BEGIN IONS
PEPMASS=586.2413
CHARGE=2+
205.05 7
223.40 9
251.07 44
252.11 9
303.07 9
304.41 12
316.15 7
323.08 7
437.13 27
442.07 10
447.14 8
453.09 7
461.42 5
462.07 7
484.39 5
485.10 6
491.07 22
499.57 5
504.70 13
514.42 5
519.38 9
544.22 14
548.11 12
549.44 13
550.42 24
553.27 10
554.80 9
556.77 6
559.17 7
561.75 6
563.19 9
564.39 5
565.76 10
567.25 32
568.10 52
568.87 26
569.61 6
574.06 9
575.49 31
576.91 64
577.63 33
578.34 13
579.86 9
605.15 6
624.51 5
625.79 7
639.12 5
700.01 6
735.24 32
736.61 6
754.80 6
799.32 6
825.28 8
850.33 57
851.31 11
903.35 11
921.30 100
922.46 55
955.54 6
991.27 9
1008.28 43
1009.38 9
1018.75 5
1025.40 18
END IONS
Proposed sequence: YSADGESDEAK
Posterior probability: 99%
Modified residues: none; Molecular formula: C47H70N12O23; Theoretical neutral mass: 1170.4677 Da; Explained intensity: 48%; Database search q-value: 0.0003; Protein match: Fructose-bisphosphate aldolase (KP509_38G005300, A0A8T2Q1B7); Residues: 371-381
Identified fragments:
ion	m/z
b2+	251.07
b4+	437.13
y4+	462.07
y10++	504.70
precursor-H2O++	576.91
b6-H2O+	605.15
y7+	735.24
b8+	825.28
y8+	850.33
y8+ 13C	851.31
y9-H2O+	903.35
y9+	921.30
y9+ 13C	922.46
y10+	1008.28
y10+ 13C	1009.38
b10+	1025.40

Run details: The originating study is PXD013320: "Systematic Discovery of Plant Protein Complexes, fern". Source species: Ceratopteris richardii. Recorded for this sample: run type: fraction series; material: frond extract; extract: native extract, size exclusion chromatography. Digestion protease: trypsin. Which instrument? Orbitrap Fusion. Expect fragment mass errors of up to 0.5 m/z.